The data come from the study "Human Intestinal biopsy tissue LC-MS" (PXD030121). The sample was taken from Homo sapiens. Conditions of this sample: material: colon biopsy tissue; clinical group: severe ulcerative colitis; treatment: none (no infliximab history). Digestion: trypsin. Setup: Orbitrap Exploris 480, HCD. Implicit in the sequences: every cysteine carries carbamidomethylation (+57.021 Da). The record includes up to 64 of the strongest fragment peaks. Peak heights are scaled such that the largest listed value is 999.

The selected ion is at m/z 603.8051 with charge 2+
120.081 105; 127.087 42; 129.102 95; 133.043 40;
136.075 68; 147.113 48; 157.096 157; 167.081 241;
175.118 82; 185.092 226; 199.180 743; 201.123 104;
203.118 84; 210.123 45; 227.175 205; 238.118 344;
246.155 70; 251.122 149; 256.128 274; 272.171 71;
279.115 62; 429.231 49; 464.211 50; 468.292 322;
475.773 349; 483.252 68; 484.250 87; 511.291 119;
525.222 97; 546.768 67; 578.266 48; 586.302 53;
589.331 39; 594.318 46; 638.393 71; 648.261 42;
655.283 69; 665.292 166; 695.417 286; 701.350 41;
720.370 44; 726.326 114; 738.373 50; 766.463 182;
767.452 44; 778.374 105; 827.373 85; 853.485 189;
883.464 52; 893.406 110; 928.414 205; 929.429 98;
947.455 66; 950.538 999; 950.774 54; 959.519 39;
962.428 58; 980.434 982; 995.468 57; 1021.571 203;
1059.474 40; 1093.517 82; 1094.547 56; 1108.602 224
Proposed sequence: LISDLSNMEGK
Probability: 99%
Modified residues: none
Molecular formula: C50H87N13O19S
Share of listed intensity explained: 29%
Backbone bonds with an ion: 8 of 10
Source protein: Nardilysin (NRDC, O43847)
Protein's organism: Homo sapiens
Precursor neutral mass: 1205.596 Da
Stretches of unproven order: M8-G10
Annotation:
| m/z | ion |
|---|---|
| 980.434 | y9 |
| 199.180 | a2 |
| 227.175 | b2 |
| 665.292 | y6 |
| 893.406 | y8 |
| 778.374 | y7 |
| 129.102 | y1-18 |
| 1093.517 | y10 |
| 962.428 | y9-18 |
| 464.211 | y4 |
| 429.231 | b4 |
| 147.113 | y1 |
| 578.266 | y5 |
| 648.261 | y6-17 |